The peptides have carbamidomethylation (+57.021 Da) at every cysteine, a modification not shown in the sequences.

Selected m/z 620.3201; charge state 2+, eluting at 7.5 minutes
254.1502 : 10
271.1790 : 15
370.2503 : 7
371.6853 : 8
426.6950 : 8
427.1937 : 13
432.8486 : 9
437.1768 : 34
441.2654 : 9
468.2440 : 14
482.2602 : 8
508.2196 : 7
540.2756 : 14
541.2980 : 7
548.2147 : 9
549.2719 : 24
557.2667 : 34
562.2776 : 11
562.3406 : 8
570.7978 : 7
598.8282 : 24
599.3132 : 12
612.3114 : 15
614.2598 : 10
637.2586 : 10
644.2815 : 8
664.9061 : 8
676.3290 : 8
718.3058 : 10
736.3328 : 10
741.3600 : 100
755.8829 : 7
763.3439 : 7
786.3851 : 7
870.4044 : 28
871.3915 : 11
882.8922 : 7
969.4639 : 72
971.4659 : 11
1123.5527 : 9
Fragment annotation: 741.3600 (y(5)), 870.4044 (y(6) +E), 969.4639 (y(7) +V), 549.2719 (y(8)²⁺ +K), 271.1790 (b(3) +AAK), 370.2503 (b(4) +V), 426.6950 (y(6)-H2O²⁺), 427.1937 (y(6)-NH3²⁺), 540.2756 (y(8)-H2O²⁺), 254.1502 (b(3)-NH3), 482.2602 (b(5)-NH3)
Matches:
#1 AAKVESYRCR: good
Mods: only the fixed ones
Theoretical neutral mass: 1238.6190 Da
Precursor mass error: +5.4 ppm
Bonds covered: 4 of 9
Measured neutral mass: 1238.626 Da

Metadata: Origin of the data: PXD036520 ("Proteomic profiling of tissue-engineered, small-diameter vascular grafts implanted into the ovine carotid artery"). Taxonomy: Ovis aries. Proteomic profiling of biodegradable small-diameter tissue-engineered vascular grafts explanted from the sheep carotid artery after long-term implantation, to find molecular signatures of graft remodelling or failure. Grafts are compared with intact contralateral carotid arteries from the same animals. Proteolytic enzyme: trypsin. Note that the instrument was timsTOF Pro.